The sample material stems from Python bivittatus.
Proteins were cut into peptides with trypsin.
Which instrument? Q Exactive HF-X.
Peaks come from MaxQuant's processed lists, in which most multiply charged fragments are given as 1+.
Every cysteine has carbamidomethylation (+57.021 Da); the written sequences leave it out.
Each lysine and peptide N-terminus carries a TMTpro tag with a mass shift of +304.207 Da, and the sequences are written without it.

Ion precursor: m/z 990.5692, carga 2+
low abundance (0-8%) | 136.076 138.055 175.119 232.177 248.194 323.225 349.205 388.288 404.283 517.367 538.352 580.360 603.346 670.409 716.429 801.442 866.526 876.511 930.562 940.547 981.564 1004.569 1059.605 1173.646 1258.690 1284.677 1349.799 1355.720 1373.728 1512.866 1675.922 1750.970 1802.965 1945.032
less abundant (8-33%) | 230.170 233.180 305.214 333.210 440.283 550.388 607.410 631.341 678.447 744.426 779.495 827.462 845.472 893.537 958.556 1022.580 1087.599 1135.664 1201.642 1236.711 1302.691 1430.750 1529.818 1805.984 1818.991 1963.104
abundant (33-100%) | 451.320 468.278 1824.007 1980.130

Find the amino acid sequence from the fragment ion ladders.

The precursor is at m/z 990.5692, its charge is 2+, and its neutral mass is 1979.124 Da.

y ions: C-terminus first, starting mass water plus a proton (19.018):
y1 451.320: +432.302 = K(+304.21)
y2 550.388: +99.068 = V
y3 607.410: +57.022 = G
y4 678.447: +71.037 = A
y5 779.495: +101.048 = T
y6 893.537: +114.042 = N
y7 1022.580: +129.043 = E
y8 1135.664: +113.084 = L/I
y9 1236.711: +101.047 = T
y10 1349.799: +113.088 = L/I
y11 1512.866: +163.067 = Y
Final y -> MH+: 467.27 = Y with the terminal +304.21

b-ion ladder, read starting at the N-terminus, from a single proton (1.007):
b1 468.278: +467.271 = Y with the terminal +304.21
b2 631.341: +163.063 = Y
b3 744.426: +113.085 = L/I
b4 845.472: +101.046 = T
b5 958.556: +113.084 = L/I
b6 1087.599: +129.043 = E
b7 1201.642: +114.043 = N
b8 1302.691: +101.049 = T
b9 1373.728: +71.037 = A
b10 1430.750: +57.022 = G
b11 1529.818: +99.068 = V
Delta (MH+ - H2O - last b): 432.30 = K(+304.21)

The match is YYLTLENTAGVK (calculated mass 1979.122 Da). The steps do not tell L from I, so the letters chosen there are not shown by the ladders.

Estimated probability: 99%
Annotation:
| m/z | ion |
|---|---|
| 451.320 | y1 |
| 550.388 | y2 |
| 607.410 | y3 |
| 678.447 | y4 |
| 779.495 | y5 |
| 893.537 | y6 |
| 1022.580 | y7 |
| 1135.664 | y8 |
| 1236.711 | y9 |
| 1349.799 | y10 |
| 1512.866 | y11 |
| 468.278 | b1 |
| 631.341 | b2 |
| 744.426 | b3 |
| 845.472 | b4 |
| 958.556 | b5 |
| 1087.599 | b6 |
| 1201.642 | b7 |
| 1302.691 | b8 |
| 1373.728 | b9 |
| 1430.750 | b10 |
| 1529.818 | b11 |
| 876.511 | y6-NH3 |
| 1004.569 | y7-H2O |
| 827.462 | b4-H2O |
| 940.547 | b5-H2O |
| 1284.677 | b8-H2O |
| 1355.720 | b9-H2O |
| 440.283 | a1 |
| 603.346 | a2 |
| 716.429 | a3 |
| 930.562 | a5 |
| 1059.605 | a6 |
| 1173.646 | a7 |
| 981.564 | p-H2O++ |
| 1980.130 | p |
| 136.076 | imm(Y) |
| 305.214 | intact tag |